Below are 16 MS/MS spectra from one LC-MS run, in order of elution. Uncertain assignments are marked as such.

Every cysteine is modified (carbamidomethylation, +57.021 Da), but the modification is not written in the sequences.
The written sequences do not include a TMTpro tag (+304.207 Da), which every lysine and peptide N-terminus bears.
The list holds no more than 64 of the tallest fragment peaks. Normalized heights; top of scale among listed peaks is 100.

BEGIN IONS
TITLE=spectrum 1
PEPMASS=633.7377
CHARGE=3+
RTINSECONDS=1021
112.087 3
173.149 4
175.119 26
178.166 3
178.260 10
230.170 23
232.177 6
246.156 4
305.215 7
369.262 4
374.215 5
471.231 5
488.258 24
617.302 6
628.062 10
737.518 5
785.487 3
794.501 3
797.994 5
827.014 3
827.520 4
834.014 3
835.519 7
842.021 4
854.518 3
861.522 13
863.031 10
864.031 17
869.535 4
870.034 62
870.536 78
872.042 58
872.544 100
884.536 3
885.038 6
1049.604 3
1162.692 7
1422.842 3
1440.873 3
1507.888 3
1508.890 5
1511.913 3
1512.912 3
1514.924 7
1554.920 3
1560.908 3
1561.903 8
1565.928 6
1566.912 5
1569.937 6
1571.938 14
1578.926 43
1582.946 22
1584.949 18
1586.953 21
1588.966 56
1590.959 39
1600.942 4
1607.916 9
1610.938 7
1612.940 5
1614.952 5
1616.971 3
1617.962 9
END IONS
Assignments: 112.09 is imm. R-NH3; 175.12 is y1; 246.16 is y2; 305.22 is whole tag; 369.26 is b1++; 374.22 is y3; 471.23 is y4-NH3; 488.26 is y4; 617.30 is y5; 628.06 is parent-NH3+++; 737.52 is b1; 827.52 is b6++; 1049.60 is y6; 1162.69 is y7
Peptide candidates: {"KLKENQAR": "very likely, 90%"}
Molecular formula: C65[13C]21H150N18[15N]6O22 | Calculated monoisotopic mass: 1898.1883 Da | Precursor mass error: +1.6 ppm | Intensity explained: 13% | Bonds covered: 7 of 7 | Neutral mass: 1898.191 Da

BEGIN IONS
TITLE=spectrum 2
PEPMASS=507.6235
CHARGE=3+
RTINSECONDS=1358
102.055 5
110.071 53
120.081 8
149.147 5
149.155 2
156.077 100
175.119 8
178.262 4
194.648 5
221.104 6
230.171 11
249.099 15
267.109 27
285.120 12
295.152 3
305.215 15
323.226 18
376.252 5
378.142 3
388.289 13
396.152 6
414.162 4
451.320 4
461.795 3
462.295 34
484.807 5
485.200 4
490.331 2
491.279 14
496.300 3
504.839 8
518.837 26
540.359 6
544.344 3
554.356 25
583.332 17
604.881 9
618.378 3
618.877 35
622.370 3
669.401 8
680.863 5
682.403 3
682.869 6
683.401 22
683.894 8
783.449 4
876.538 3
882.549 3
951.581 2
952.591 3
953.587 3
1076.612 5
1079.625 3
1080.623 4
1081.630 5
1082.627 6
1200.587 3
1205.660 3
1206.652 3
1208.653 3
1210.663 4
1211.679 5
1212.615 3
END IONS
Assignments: -
Peptide candidates: no confident match
Neutral mass: 1519.849 Da

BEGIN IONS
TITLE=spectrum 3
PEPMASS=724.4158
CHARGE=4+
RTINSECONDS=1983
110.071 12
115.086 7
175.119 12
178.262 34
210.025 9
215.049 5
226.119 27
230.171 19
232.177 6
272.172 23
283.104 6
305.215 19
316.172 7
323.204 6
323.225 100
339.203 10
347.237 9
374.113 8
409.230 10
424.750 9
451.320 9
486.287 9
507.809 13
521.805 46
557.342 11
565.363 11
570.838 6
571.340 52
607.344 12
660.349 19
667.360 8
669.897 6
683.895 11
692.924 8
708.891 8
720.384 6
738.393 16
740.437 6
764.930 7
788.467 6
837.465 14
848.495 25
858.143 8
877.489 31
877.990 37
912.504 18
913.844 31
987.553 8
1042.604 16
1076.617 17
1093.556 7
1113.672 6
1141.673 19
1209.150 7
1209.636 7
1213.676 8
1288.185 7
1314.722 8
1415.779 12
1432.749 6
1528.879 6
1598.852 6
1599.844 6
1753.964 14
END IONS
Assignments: -
Peptide candidates: unidentified
Neutral mass: 2893.634 Da

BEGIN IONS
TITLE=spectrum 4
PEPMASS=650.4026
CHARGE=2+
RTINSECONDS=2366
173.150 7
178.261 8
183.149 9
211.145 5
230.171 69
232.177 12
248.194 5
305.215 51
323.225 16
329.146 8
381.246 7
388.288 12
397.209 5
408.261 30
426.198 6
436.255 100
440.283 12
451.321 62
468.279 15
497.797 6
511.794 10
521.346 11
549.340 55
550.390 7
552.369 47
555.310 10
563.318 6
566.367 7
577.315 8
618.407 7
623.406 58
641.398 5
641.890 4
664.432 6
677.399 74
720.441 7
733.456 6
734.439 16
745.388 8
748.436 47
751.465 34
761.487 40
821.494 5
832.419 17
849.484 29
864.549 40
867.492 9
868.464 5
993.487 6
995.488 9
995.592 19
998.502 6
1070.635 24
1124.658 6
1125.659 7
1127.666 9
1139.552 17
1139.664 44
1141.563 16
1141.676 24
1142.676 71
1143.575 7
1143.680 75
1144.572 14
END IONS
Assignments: -
Peptide candidates: unassigned
Neutral mass: 1298.791 Da

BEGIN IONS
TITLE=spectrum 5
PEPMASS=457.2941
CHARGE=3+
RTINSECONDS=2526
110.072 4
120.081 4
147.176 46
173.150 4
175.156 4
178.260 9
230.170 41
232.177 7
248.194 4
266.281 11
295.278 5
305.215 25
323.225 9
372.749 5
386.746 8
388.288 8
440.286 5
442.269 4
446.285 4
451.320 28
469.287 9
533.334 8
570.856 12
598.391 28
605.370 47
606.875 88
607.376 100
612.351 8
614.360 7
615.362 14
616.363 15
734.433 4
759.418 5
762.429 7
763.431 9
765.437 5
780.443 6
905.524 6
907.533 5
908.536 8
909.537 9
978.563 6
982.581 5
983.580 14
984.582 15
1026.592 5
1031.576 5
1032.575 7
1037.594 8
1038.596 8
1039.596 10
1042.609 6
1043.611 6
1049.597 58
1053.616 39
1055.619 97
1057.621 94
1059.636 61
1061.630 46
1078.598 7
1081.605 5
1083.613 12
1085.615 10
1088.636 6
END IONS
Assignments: -
Peptide candidates: none found
Neutral mass: 1368.860 Da

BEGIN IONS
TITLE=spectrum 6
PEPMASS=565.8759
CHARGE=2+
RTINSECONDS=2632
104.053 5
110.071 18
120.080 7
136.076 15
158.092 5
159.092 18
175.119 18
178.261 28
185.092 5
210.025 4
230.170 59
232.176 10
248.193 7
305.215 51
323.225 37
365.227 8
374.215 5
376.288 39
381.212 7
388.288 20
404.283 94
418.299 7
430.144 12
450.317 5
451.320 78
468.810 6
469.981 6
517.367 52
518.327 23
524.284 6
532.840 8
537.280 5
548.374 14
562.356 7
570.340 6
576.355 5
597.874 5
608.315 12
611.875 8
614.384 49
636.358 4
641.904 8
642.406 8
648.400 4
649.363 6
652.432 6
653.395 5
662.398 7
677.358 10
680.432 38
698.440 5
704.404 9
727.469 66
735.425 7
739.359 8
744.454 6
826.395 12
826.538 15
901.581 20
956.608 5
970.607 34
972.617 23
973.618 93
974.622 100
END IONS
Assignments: -
Peptide candidates: no reliable match
Neutral mass: 1129.737 Da

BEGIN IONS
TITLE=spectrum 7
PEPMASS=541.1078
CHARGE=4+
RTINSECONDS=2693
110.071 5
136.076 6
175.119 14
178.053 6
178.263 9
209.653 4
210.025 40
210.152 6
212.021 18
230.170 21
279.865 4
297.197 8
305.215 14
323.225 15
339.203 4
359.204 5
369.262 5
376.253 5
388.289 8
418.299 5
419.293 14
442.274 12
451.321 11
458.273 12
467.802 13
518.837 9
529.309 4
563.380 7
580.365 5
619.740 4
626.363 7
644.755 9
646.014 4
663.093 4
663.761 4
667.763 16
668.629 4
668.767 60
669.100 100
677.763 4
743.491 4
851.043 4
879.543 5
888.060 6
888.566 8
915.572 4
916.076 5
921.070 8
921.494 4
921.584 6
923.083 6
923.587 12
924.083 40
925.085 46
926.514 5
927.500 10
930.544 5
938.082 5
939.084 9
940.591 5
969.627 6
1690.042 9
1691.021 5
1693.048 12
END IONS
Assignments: 305.22 is whole tag; 376.25 is b1; 451.32 is y1; 518.84 is b4++; 563.38 is y4++; 580.37 is y2
Peptide candidates: {"ALKDKIEK": "likely, 65%"}
Neutral mass: 2160.402 Da

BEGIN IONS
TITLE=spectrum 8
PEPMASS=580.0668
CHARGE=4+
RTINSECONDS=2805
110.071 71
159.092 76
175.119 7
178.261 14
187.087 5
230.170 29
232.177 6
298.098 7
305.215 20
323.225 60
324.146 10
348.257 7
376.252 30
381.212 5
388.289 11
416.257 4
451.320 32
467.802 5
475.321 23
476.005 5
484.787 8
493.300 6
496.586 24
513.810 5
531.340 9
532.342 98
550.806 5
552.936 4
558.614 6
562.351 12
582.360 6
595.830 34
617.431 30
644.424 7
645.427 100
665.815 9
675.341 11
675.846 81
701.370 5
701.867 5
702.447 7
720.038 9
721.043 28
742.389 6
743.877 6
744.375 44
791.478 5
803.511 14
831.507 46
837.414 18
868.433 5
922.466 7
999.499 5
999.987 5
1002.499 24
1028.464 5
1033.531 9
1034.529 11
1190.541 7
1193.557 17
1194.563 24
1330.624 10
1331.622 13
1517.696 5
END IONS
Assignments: -
Peptide candidates: not identified
Neutral mass: 2316.238 Da

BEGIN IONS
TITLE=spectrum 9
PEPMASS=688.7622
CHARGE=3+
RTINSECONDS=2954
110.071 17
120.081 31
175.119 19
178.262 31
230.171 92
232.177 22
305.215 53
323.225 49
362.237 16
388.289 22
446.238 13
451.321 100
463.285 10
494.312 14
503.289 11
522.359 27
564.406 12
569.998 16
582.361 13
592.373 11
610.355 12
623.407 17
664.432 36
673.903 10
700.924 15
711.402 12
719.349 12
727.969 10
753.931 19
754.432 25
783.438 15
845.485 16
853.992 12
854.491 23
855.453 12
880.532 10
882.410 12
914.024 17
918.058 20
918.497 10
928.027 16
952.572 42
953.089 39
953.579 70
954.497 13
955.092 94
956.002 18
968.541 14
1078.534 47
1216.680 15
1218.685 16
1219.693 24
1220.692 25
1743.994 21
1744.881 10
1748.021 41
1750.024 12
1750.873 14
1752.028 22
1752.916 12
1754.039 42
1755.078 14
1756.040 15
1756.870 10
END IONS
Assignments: 120.08 is imm. F; 305.22 is whole tag; 362.24 is b1; 451.32 is y1; 463.29 is b2; 582.36 is a3; 610.36 is b3; 664.43 is y4; 700.92 is b8++; 711.40 is b4; 727.97 is y9++; 855.45 is b6; 968.54 is b7
Peptide candidates: {"GTFTSGLKGGVK": "near certain, 99%"}
Molecular formula: C75[13C]21H161N17[15N]6O25 | Calculated monoisotopic mass: 2063.2561 Da | Precursor mass error: +4.2 ppm | Intensity explained: 22% | Bonds covered: 8 of 11 | Neutral mass: 2063.265 Da
Another precursor seems to contribute: SYKPVYWSPSSR, charge 3, m/z 689.05; its peaks: 175.12 is y1; 446.24 is y4; 719.35 is y6; 882.41 is y7; 1078.53 is y9

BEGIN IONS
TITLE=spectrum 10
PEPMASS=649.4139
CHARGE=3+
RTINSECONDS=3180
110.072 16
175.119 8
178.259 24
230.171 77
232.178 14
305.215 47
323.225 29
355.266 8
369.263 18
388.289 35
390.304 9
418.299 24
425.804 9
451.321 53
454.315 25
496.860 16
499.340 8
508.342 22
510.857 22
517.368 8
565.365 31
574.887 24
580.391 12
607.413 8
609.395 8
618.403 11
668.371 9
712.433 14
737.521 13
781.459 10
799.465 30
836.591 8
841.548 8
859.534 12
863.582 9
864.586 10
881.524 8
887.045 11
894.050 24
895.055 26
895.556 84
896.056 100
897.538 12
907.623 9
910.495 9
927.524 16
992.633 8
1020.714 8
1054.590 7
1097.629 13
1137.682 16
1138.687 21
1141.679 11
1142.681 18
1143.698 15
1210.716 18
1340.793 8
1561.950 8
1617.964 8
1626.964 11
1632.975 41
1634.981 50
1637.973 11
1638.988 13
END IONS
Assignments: 305.22 is whole tag; 369.26 is b1++; 451.32 is y1; 508.34 is y2; 510.86 is b4++; 607.41 is y3; 737.52 is b1; 836.59 is b2; 1020.71 is b4
Peptide candidates: {"KVIASMTVGK": "toss-up, 60%", "KVIAAM(ox)TVGK": "long shot, 30%"}
Neutral mass: 1945.220 Da
Another precursor seems to contribute: KLGIQSFNK, charge 3, m/z 649.75; its peaks: 565.37 is y2; 712.43 is y3; 799.47 is y4; 907.62 is b3; 927.52 is y5; 1097.63 is y7; 1210.72 is y8

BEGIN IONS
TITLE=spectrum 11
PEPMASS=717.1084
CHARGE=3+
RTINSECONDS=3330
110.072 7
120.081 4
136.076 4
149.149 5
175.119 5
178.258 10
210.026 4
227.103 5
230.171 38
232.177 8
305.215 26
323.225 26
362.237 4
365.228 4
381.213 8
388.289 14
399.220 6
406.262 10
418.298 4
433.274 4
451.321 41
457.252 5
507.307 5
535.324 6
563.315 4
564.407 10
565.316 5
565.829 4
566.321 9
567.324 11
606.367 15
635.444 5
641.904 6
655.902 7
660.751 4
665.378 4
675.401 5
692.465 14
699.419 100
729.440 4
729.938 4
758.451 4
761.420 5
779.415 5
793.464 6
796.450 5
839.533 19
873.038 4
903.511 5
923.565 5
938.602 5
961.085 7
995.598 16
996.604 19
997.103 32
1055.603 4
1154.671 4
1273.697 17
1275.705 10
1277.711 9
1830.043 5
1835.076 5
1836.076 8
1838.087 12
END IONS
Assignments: 120.08 is imm. F; 305.22 is whole tag; 406.26 is b1; 451.32 is y1; 507.31 is b2; 564.41 is y2; 606.37 is b6++; 635.44 is y3; 655.90 is b7++; 665.38 is b4; 692.47 is y4; 729.44 is b8++; 729.94 is b8++ isotope; 761.42 is b5-H2O; 779.42 is b5; 793.46 is b10++; 839.53 is y5; 938.60 is y6
Peptide candidates: {"TTTGNKVFGALK": "near certain, 99%"}
Molecular formula: C79[13C]21H168N18[15N]6O26 | Calculated monoisotopic mass: 2148.3088 Da | Precursor mass error: -2.5 ppm | Intensity explained: 28% | Bonds covered: 10 of 11 | Neutral mass: 2148.303 Da

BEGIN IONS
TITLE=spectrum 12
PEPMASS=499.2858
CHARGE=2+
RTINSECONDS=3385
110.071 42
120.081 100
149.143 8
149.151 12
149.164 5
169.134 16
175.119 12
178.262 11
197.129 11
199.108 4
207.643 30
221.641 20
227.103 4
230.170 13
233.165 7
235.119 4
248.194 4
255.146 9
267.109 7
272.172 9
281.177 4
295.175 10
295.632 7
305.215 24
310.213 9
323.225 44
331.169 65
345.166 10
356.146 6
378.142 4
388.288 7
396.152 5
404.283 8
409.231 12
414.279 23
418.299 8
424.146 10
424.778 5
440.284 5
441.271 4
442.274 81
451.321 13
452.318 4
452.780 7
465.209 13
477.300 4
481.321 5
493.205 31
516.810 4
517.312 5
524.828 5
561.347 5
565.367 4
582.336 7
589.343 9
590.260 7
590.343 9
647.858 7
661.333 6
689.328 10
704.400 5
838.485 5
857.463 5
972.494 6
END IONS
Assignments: -
Peptide candidates: no peptide assigned
Neutral mass: 996.557 Da

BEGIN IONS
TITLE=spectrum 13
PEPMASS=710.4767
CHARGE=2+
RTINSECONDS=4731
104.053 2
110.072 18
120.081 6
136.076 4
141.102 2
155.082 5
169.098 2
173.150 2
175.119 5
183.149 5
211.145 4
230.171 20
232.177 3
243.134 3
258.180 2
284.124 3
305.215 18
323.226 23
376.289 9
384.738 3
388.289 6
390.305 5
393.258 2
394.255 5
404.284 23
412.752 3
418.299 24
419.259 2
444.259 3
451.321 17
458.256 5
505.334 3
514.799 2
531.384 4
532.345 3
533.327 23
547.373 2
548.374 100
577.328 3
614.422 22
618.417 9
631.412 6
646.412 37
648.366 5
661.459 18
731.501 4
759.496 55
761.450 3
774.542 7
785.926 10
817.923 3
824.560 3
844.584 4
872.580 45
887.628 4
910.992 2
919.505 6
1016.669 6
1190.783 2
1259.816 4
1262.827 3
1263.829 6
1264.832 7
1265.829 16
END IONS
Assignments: 183.15 is internal LP-CO; 211.15 is internal LP; 243.13 is internal EL; 305.22 is whole tag; 376.29 is a1; 404.28 is b1; 451.32 is y1; 505.33 is a2; 533.33 is b2; 548.37 is y2; 618.42 is a3; 646.41 is b3; 661.46 is y3; 731.50 is a4; 759.50 is b4; 774.54 is y4; 844.58 is a5; 872.58 is b5; 887.63 is y5; 1016.67 is y6
Peptide candidates: {"VELLLPK": "near certain, 98%"}
Molecular formula: C55[13C]14H120N10[15N]4O16 | Calculated monoisotopic mass: 1418.9358 Da | Precursor mass error: +2.2 ppm | Intensity explained: 59% | Bonds covered: 6 of 6 | Neutral mass: 1418.939 Da

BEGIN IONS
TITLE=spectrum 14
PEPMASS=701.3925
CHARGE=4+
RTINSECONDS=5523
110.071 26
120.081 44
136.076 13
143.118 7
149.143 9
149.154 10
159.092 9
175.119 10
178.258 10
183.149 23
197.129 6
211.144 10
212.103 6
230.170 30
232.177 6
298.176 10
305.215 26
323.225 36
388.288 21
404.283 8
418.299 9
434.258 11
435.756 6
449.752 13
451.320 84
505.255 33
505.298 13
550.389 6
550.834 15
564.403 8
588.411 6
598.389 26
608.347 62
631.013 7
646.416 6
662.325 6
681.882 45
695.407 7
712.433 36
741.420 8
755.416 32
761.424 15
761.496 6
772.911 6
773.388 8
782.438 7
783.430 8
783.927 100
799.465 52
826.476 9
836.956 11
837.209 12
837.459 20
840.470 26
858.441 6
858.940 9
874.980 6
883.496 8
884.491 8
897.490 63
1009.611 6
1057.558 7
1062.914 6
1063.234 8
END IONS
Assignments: 120.08 is imm. F; 136.08 is imm. Y; 183.15 is internal PI-CO; 211.14 is internal PI; 212.10 is internal NP; 298.18 is internal PIS; 305.22 is whole tag; 434.26 is b1; 451.32 is y1; 505.30 is b2; 550.83 is b4++; 598.39 is y2; 608.35 is b5++; 681.88 is b6++; 695.41 is y3-NH3; 712.43 is y3; 755.42 is b7++; 782.44 is y4-NH3; 783.93 is b8++; 799.47 is y4; 840.47 is b9++; 897.49 is b10++; 1009.61 is y6
Peptide candidates: {"EAYKDFFGINPISNFK": "very likely, 90%"}
Molecular formula: C114[13C]21H203N23[15N]6O34 | Calculated monoisotopic mass: 2801.5574 Da | Precursor mass error: -5.9 ppm | Intensity explained: 62% | Bonds covered: 13 of 15 | Neutral mass: 2801.541 Da

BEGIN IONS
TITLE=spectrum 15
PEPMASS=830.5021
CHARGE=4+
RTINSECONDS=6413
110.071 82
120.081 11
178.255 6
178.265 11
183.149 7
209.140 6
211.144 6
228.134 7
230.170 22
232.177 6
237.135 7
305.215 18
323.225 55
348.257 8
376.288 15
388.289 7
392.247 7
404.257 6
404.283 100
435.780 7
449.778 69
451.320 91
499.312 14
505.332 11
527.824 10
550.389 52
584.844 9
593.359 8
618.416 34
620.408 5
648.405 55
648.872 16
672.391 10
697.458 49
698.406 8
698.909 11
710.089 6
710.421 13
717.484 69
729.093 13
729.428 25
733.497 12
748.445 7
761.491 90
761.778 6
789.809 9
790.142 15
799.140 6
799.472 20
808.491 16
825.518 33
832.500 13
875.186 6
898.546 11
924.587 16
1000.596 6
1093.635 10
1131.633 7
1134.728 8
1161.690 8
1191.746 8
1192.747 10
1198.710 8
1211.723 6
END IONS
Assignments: -
Peptide candidates: unassigned
Neutral mass: 3317.979 Da

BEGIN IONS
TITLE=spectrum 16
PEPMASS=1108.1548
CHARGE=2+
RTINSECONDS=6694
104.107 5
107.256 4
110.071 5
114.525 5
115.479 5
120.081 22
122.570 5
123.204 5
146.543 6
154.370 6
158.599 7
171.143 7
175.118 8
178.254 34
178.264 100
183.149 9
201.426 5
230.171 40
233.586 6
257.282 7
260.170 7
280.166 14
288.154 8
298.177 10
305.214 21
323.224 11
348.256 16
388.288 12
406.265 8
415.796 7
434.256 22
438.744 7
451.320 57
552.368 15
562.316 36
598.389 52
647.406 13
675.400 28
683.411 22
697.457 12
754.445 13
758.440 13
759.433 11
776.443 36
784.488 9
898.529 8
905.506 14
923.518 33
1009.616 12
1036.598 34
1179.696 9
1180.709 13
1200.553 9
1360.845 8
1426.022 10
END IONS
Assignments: 120.08 is imm. F; 305.21 is whole tag; 406.27 is a1; 434.26 is b1; 451.32 is y1; 562.32 is b2; 598.39 is y2; 647.41 is a3; 675.40 is b3; 697.46 is y3; 758.44 is b4-H2O; 776.44 is b4; 784.49 is y4; 898.53 is y5; 905.51 is b5-H2O; 923.52 is b5; 1036.60 is b6; 1179.70 is y8
Peptide candidates: {"EQLTFLAPLNSVFK": "near certain, 99%"}
Molecular formula: C92[13C]14H169N19[15N]4O27 | Calculated monoisotopic mass: 2214.2909 Da | Precursor mass error: +1.9 ppm | Intensity explained: 47% | Bonds covered: 11 of 13 | Neutral mass: 2214.295 Da

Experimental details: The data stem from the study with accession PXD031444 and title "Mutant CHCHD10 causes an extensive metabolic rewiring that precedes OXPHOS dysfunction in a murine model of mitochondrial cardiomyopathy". Source species: Mus musculus. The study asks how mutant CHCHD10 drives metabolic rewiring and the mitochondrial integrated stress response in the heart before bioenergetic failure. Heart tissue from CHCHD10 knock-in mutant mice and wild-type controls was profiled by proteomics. Sample conditions: material: heart. Digest: trypsin. Fragment spectra were generated by HCD and measured on Orbitrap Fusion Lumos.